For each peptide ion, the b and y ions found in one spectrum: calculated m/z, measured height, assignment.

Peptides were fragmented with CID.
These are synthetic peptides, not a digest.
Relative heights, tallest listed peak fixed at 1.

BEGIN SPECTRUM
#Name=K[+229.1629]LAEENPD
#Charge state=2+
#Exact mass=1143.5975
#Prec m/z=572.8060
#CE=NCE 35
m/z|INTENSITY|ion
231.10|0.640|y(2)
336.22|0.013|b(4)²⁺
345.14|0.067|y(3)
400.74|0.040|b(5)²⁺
457.76|0.160|b(6)²⁺
471.35|0.107|b(2)
474.18|0.027|y(4)
506.29|0.200|b(7)²⁺
542.39|0.187|b(3)
671.43|0.067|b(4)
674.26|0.027|y(6)
800.47|0.093|b(5)
914.51|1.000|b(6)
END SPECTRUM

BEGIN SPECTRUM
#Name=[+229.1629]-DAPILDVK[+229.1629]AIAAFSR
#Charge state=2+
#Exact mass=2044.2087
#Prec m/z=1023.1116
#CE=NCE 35
m/z|INTENSITY|ion
345.20|0.070|b(1)
416.23|0.070|b(2)
480.26|0.020|y(4)
513.29|0.020|b(3)
551.29|0.030|y(5)
596.37|0.180|y(9)²⁺
626.37|0.050|b(4)
653.89|0.030|y(10)²⁺
655.91|0.020|b(8)²⁺
664.38|0.040|y(6)
691.43|0.030|b(9)²⁺
710.43|0.030|y(11)²⁺
735.41|0.060|y(7)
739.46|0.050|b(5)
747.97|0.040|b(10)²⁺
766.97|0.010|y(12)²⁺
783.49|0.050|b(11)²⁺
815.50|0.130|y(13)²⁺
819.01|0.060|b(12)²⁺
851.02|1.000|y(14)²⁺
854.48|0.290|b(6)
892.54|0.060|b(13)²⁺
936.06|0.040|b(14)²⁺
953.55|0.020|b(7)
1092.67|0.050|y(8)
1191.74|0.340|y(9)
1306.77|0.080|y(10)
1310.81|0.030|b(8)
1381.85|0.020|b(9)
1419.85|0.050|y(11)
1494.93|0.030|b(10)
1565.97|0.020|b(11)
1629.99|0.120|y(13)
1637.00|0.010|b(12)
1701.03|0.060|y(14)
1871.10|0.020|b(14)
END SPECTRUM

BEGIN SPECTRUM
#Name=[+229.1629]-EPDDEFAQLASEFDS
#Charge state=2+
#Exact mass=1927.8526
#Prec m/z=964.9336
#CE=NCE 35
m/z|INTENSITY|ion
359.21|0.136|b(1)
368.15|0.091|y(3)
497.19|0.061|y(4)
571.29|0.045|b(3)
584.22|0.439|y(5)
655.26|0.242|y(6)
686.32|0.106|b(4)
768.34|0.409|y(7)
815.36|0.394|b(5)
896.40|0.227|y(8)
1033.47|0.424|b(7)
1114.51|0.136|y(10)
1161.53|0.742|b(8)
1274.61|0.682|b(9)
1345.65|1.000|b(10)
1432.68|0.182|b(11)
1561.72|0.288|b(12)
1570.65|0.151|y(14)
END SPECTRUM